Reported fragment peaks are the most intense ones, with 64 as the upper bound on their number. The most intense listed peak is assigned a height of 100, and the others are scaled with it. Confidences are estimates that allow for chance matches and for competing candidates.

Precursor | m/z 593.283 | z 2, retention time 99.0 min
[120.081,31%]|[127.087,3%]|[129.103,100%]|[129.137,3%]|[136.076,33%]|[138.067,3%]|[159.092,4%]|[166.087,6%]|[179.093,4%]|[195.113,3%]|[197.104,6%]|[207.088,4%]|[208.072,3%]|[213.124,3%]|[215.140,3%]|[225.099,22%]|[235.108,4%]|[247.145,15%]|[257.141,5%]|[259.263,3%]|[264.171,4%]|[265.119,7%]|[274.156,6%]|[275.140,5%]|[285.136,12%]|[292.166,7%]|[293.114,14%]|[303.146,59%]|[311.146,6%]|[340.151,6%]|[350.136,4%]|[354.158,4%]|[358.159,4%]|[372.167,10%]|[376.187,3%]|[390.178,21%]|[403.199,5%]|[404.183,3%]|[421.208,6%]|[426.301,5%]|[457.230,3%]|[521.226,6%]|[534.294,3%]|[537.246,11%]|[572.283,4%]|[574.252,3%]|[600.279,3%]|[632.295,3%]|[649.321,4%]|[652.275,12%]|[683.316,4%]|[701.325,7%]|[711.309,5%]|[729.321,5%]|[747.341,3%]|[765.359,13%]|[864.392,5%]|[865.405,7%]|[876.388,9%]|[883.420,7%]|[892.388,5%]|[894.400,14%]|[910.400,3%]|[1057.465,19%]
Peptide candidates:
1. KYELDFSHF, 0.99
Mods: none
Cleavages seen: 8 of 8
Protein match: Toll-like receptor 2 (TLR2, O60603)
Measured neutral mass: 1184.551 Da
Stretches of unproven order: none
Marked peaks: 120.081 -> immonium F, 136.076 -> immonium Y, 166.087 -> y1, 197.104 -> int(SH-CO), 207.088 -> int(SH-H2O), 225.099 -> int(SH), 235.108 -> int(FS), 264.171 -> a2, 265.119 -> int(YE-CO), 274.156 -> b2-H2O, 275.140 -> b2-NH3, 285.136 -> y2-H2O, 292.166 -> b2, 293.114 -> int(YE), 303.146 -> y2, 340.151 -> int(ELD-H2O), 350.136 -> int(DFS), 358.159 -> int(ELD), 372.167 -> y3-H2O, 376.187 -> int(LDF), 390.178 -> y3, 403.199 -> b3-H2O, 404.183 -> b3-NH3, 421.208 -> b3, 521.226 -> int(YELD), 534.294 -> b4, 537.246 -> y4, 632.295 -> b5-NH3, 649.321 -> b5, 652.275 -> y5, 747.341 -> y6-H2O, 765.359 -> y6, 865.405 -> b7-H2O, 876.388 -> y7-H2O, 883.420 -> b7, 894.400 -> y7, 1057.465 -> y8

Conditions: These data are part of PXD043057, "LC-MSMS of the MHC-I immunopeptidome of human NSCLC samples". Sample: Homo sapiens. Experimental condition: material: lung tumor tissue; clinical group: non-small cell lung carcinoma; extract: MHC class I immunoprecipitation (W6/32), eluted peptides. Protease treatment was omitted before the peptides were measured. Mass spectrometer: orbitrap.